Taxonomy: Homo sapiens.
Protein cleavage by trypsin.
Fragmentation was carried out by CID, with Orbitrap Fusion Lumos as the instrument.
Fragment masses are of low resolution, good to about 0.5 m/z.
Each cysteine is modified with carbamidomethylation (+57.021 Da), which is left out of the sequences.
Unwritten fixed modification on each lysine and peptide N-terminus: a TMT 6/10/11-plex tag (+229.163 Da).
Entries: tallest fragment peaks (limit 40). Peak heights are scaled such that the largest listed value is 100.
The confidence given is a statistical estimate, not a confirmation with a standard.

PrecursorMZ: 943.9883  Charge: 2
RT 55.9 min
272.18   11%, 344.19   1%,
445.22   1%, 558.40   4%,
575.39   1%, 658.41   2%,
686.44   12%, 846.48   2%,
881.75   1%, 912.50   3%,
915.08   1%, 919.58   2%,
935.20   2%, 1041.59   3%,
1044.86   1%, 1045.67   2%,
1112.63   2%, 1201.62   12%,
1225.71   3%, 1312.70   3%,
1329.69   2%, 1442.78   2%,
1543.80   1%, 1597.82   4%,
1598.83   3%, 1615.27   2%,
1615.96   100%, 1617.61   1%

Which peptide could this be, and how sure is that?
1. NTLQPEEALSTSDPR	0.99

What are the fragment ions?
272.18 → y2
558.40 → b3
575.39 → y5
686.44 → b4
912.50 → b6
1041.59 → b7
1112.63 → b8
1201.62 → y11
1225.71 → b9
1312.70 → b10
1329.69 → y12
1597.82 → b13-18
1615.96 → b13

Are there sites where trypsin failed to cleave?
None.